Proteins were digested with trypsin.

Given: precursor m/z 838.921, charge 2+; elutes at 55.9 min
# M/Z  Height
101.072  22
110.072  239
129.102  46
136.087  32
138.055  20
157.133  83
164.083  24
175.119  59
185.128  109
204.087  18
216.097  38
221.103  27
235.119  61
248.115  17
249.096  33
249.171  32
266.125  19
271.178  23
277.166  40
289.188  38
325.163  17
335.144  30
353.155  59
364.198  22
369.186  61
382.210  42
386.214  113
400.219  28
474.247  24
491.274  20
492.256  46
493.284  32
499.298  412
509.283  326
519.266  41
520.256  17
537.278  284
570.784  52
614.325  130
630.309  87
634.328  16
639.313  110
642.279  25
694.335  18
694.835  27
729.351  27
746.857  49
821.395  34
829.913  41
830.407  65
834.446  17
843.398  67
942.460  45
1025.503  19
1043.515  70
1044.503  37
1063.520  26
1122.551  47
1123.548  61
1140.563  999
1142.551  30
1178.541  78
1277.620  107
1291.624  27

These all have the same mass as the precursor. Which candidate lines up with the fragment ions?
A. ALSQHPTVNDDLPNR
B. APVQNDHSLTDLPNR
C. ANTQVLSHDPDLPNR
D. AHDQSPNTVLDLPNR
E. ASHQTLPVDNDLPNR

Select A (ALSQHPTVNDDLPNR). How many b and y ions does each candidate match? 21 for A, 8 for B, 8 for C, 8 for D and 12 for E.

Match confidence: 99%
Fragment ions: 175.12 = y1, 386.21 = y3, 499.30 = y4, 614.33 = y5, 729.35 = y6, 843.40 = y7, 942.46 = y8, 1043.52 = y9, 1140.56 = y10, 570.78 = y10++, 1277.62 = y11, 639.31 = y11++, 746.86 = y13++, 185.13 = b2, 400.22 = b4, 537.28 = b5, 634.33 = b6, 834.45 = b8, 1063.52 = b10, 1178.54 = b11, 1291.62 = b12, 369.19 = y3-NH3, 1025.50 = y9-H2O, 1122.55 = y10-H2O, 630.31 = y11-H2O++, 694.34 = y12-H2O++, 382.21 = b4-H2O, 519.27 = b5-H2O, 520.26 = b5-NH3, 157.13 = a2, 509.28 = a5, 829.91 = p-H2O++, 830.41 = p-NH3++, 216.10 = internal SQ, 235.12 = internal HP, 266.13 = internal QH, 335.14 = internal SQH-H2O, 353.16 = internal SQH, 101.07 = immonium Q, 110.07 = immonium H, 694.84 = y12-H2O++ isotope, 1123.55 = y10-H2O isotope